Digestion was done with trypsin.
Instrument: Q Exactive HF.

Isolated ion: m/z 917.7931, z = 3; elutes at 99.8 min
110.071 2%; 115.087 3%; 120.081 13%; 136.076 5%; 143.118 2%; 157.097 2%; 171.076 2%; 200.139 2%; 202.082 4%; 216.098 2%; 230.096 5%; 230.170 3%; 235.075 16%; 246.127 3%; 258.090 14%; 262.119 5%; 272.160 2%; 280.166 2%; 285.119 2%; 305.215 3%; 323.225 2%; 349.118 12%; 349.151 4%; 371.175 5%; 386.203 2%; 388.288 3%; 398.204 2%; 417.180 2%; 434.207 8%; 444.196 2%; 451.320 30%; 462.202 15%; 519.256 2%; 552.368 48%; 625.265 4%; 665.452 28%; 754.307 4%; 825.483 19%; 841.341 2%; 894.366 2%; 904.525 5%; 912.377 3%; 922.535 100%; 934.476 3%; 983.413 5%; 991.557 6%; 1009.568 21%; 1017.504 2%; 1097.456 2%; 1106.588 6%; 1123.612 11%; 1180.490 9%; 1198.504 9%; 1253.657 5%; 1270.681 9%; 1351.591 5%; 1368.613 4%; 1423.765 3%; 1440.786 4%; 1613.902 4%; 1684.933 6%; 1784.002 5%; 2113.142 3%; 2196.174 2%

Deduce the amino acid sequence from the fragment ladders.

With a charge of 3+, the precursor at m/z 917.7931 amounts to 2750.357 Da as a neutral molecule.

Start at 19.018 (water plus a proton) and follow the y series from the C-terminus:
y1 451.320: +432.302 = K(+304.21)
y2 552.368: +101.048 = T
y3 665.452: +113.084 = L/I
y4 825.483: +160.031 = C(+57.02)
y5 922.535: +97.052 = P
y6 1009.568: +87.033 = S
y7 1123.612: +114.044 = N
y8 1270.681: +147.069 = F
y10 1440.786: +170.105 = maybe A + V, or G + L/I; order not shown
Delta (MH+ - last y): 1310.58 = a gap, not read here

Take a proton (1.007) as the start and read the b series from the N-terminus:
b2 235.075: +234.068 = maybe M(+15.99) + S; order not shown
b3 349.118: +114.043 = N
b4 462.202: +113.084 = L/I
b5 625.265: +163.063 = Y
b6 754.307: +129.042 = E
b7 841.341: +87.034 = S
b8 912.377: +71.036 = A
b9 983.413: +71.036 = A
b10 1097.456: +114.043 = N
b11 1198.504: +101.048 = T
b13 1368.613: +170.109 = maybe A + V, or G + L/I; order not shown

The complement of y 1440.786 lies 113.08 from b 1198.504: L/I
The complement of y 1440.786 lies 57.03 from b 1368.613: G
The complement of y 1270.681 lies 113.08 from b 1368.613: L/I

From these steps alone: [234.068 Da]NLYESAANTLGLFNSPC[+57.0215]LTK[+304.2071]. Any L could be I.

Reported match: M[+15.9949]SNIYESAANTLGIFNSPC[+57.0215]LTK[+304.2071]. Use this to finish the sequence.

M[+15.9949]S weighs 234.067, for the gap of 234.068.
Whole peptide: calculated 2750.358 Da, measured 2750.357.

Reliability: secure, 99%
Marked peaks: 451.320 = y1, 552.368 = y2, 665.452 = y3, 825.483 = y4, 922.535 = y5, 1009.568 = y6, 1123.612 = y7, 1270.681 = y8, 1440.786 = y10, 235.075 = b2, 349.118 = b3, 462.202 = b4, 625.265 = b5, 754.307 = b6, 841.341 = b7, 912.377 = b8, 983.413 = b9, 1097.456 = b10, 1198.504 = b11, 1368.613 = b13, 904.525 = y5-H2O, 991.557 = y6-H2O, 1106.588 = y7-NH3, 1253.657 = y8-NH3, 1423.765 = y10-NH3, 171.076 = b2-CH4SO, 285.119 = b3-CH4SO, 398.204 = b4-CH4SO, 444.196 = b4-H2O, 894.366 = b8-H2O, 1180.490 = b11-H2O, 1351.591 = b13-NH3, 434.207 = a4, 202.082 = SN internal, 216.098 = NT internal, 230.096 = PC[+57.0215]-CO internal, 258.090 = PC[+57.0215] internal, 262.119 = FN internal, 272.160 = TLG internal, 349.151 = FNS internal, 371.175 = PC[+57.0215]L internal, 386.203 = NTLG internal, 120.081 = imm. F, 136.076 = imm. Y, 305.215 = cleaved tag